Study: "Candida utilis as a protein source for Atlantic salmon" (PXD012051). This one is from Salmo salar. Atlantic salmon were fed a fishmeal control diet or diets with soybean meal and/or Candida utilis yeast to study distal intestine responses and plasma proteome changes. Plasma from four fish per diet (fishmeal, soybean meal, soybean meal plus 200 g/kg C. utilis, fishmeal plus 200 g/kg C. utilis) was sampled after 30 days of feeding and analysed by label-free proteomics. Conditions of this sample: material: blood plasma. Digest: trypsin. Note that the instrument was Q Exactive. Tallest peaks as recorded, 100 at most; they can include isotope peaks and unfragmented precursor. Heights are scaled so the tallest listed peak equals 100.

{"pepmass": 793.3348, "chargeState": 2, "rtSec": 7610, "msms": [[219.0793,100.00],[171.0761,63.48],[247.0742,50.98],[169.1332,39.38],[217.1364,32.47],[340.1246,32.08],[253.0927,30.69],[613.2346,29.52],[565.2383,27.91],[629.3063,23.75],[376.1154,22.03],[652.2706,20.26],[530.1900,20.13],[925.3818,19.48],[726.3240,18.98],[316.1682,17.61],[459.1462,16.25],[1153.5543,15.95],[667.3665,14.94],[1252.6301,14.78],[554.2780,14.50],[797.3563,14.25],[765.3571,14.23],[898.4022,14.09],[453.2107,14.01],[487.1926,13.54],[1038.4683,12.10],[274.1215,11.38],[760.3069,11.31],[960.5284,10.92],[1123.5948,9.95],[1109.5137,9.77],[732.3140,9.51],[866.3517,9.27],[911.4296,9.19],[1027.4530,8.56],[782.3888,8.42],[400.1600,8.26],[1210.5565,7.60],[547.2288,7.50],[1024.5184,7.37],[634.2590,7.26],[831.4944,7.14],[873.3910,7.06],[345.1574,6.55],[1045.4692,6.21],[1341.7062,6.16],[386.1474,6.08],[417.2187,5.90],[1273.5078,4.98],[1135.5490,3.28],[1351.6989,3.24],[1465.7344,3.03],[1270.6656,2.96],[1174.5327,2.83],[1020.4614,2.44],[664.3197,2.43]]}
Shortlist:
#1 DMETALC(cam)LSHDFF (almost certain)
Modified residues: carbamidomethylation on C7
Formula: C69H100N16O23S2
Theoretical neutral mass: 1584.6589 Da
Mass error: -2.4 ppm
Intensity explained: 46%
Backbone bonds with an ion: 9 of 12
Measured neutral mass: 1584.655 Da
Peptide ends: one end was not made by the enzyme
Order not shown by the fragments: D1-M2, H10-D11
What each peak is: 219.0793 is a2; 247.0742 is b2; 340.1246 is internal SHD; 345.1574 is internal ALC(cam); 376.1154 is b3; 400.1600 is internal HDF; 453.2107 is internal LSHD; 459.1462 is b4-H2O; 487.1926 is internal SHDF; 530.1900 is b5-H2O; 547.2288 is y4-H2O; 565.2383 is y4; 634.2590 is y5-H2O; 652.2706 is y5; 765.3571 is y6; 925.3818 is y7; 1020.4614 is y8-H2O; 1038.4683 is y8; 1109.5137 is y9; 1210.5565 is y10; 1273.5078 is b11